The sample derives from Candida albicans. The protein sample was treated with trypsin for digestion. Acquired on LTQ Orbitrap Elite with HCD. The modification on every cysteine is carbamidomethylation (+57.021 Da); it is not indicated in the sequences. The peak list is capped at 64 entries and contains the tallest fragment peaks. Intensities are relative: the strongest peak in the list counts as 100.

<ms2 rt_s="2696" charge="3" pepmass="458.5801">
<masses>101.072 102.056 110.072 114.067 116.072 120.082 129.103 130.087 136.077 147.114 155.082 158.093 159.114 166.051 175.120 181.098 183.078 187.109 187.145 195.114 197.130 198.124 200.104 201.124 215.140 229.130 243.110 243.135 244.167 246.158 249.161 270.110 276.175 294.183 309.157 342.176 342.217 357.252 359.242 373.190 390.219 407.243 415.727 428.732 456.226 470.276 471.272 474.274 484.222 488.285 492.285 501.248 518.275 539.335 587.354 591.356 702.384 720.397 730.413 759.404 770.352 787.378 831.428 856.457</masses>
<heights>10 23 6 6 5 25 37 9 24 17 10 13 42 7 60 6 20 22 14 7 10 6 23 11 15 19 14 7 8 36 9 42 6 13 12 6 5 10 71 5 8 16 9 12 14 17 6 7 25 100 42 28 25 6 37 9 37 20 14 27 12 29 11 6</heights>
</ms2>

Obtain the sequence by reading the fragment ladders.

Precursor neutral mass is 1372.718 Da (m/z 458.5801, charge state 3+).

The y-ion series, read from the C-terminus, with a start of 19.018 (water plus a proton):
y1 175.120: +156.102 = R
y2 246.158: +71.038 = A
y3 359.242: +113.084 = L/I
y4 488.285: +129.043 = E
y5 587.354: +99.069 = V
y6 702.384: +115.030 = D
y7 759.404: +57.020 = G
y8 856.457: +97.053 = P
Last y -> MH+ (whole peptide): 517.27 = an open gap

Take a proton (1.007) as the start and read the b series from the N-terminus:
b2 276.175: +275.168 = tentatively F + K, order unknown
b3 390.219: +114.044 = N
b4 518.275: +128.056 = Q
b(n) 787.378: +269.103 = an open gap

These steps get as far as [275.168 Da]NQPGDVELAR, leaving the gaps open. I and L are not distinguished.

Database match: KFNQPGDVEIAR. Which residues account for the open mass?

275.168 Da is KF, whose residues add up to 275.163.
Calculated mass 1372.710 Da; observed 1372.718 Da.

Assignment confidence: firm, 99%
Annotated peaks: y1 +R (175.120) | y2 +A (246.158) | y3 +I (359.242) | y4 +E (488.285) | y5 +V (587.354) | y5^2 (294.183) | y6 +D (702.384) | y7 +G (759.404) | y8 +P (856.457) | y8^2 (428.732) | b2 +KF (276.175) | b3 +N (390.219) | b4 +Q (518.275) | b7 +PGD (787.378) | y1-NH3 (158.093) | y2-NH3 (229.130) | y3-NH3 (342.217) | y4-H2O (470.276) | b3-NH3 (373.190) | b4-NH3 (501.248) | b7-NH3 (770.352) | internal PG (155.082) | internal EI-CO (215.140) | internal NQ (243.110) | internal EI (243.135) | internal PGD (270.110) | immonium Q (101.072) | immonium E (102.056) | immonium F (120.082)